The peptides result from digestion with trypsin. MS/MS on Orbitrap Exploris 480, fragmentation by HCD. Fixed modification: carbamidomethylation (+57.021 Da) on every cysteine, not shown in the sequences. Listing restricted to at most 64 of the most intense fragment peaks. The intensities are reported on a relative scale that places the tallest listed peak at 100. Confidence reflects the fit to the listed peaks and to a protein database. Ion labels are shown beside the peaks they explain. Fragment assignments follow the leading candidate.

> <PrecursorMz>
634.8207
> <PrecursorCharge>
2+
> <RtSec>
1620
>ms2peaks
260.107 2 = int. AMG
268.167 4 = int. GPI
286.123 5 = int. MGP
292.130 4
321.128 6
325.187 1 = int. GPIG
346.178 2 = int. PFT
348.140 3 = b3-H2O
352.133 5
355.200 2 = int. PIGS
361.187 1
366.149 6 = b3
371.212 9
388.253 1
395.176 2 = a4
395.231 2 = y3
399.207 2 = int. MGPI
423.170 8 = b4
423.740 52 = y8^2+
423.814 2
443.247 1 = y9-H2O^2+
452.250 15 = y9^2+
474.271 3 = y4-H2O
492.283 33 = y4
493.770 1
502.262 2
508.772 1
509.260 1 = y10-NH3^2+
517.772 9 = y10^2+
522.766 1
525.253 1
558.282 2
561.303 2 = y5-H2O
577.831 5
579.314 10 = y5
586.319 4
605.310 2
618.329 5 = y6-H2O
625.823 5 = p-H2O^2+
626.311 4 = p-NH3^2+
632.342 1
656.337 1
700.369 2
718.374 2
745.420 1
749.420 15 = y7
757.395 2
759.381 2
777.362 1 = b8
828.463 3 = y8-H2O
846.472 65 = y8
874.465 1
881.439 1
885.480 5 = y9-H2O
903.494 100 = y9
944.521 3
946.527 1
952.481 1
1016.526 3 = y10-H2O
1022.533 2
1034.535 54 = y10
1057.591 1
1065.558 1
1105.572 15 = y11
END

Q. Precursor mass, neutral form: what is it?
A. It comes to 1267.627 Da, via (m/z − 1.00728) × 2.

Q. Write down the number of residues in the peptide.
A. Number of residues: 12.

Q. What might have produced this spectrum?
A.
* YAMGPIGSPFTK, probability 0.99

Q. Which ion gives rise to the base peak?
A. m/z 903.494, ion y9, the last 9 residues (GPIGSPFTK), charge 1+.